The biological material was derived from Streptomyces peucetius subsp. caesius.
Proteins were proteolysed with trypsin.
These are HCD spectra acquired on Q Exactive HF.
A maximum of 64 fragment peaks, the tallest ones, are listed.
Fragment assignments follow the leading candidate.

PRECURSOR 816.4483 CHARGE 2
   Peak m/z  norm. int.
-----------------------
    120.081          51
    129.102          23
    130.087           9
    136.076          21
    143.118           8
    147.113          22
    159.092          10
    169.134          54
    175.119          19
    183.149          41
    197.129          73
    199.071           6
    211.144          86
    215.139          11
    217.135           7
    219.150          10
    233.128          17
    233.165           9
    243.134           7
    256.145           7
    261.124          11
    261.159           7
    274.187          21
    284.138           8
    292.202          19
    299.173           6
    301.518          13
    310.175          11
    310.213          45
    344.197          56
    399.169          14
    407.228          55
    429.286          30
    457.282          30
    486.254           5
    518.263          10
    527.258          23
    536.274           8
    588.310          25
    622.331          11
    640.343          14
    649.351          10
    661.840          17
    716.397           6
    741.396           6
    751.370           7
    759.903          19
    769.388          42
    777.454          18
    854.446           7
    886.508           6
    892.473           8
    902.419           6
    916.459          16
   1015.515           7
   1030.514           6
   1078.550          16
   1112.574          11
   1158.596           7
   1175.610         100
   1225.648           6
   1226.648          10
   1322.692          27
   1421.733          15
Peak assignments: Imm-F (120.081), y1-H2O (129.102), y1-NH3 (130.087), Imm-Y (136.076), y1 (147.113), Imm-W (159.092), int. PV-CO (169.134), a2 (183.149), int. PV (197.129), b2 (211.144), int. LE-CO (215.139), int. PY-CO (233.128), int. LE (243.134), int. PW-CO (256.145), int. PY (261.124), int. PW (284.138), b3-H2O (292.202), y2 (310.175), b3 (310.213), int. PVF (344.197), int. PWD (399.169), y3 (407.228), a4 (429.286), b4 (457.282), int. DKLE (486.254), y4-H2O (518.263), int. PWDK (527.258), y4 (536.274), y9^2+ (588.310), int. PWDKL (640.343), y5 (649.351), y10^2+ (661.840), y12^2+ (759.903), int. PWDKLE (769.388), y6 (777.454), y7 (892.473), y8 (1078.550), y9-NH3 (1158.596), y9 (1175.610), b10 (1225.648), b11 (1322.692), y11 (1421.733)
Matches:
1. LPVFPWDKLEPYK	confident
Modifications: none | Elemental formula: C82H118N16O19 | Calculated monoisotopic mass: 1630.8759 Da | Precursor error: +3.8 ppm | Bonds covered: 12 of 12 | Protein match: Succinyldiaminopimelate transaminase (dapC, A0ABY6IBH6) | Location: 8-20 | Protein's organism: Streptomyces peucetius | Neutral mass: 1630.882 Da | Residues the ladder does not order: none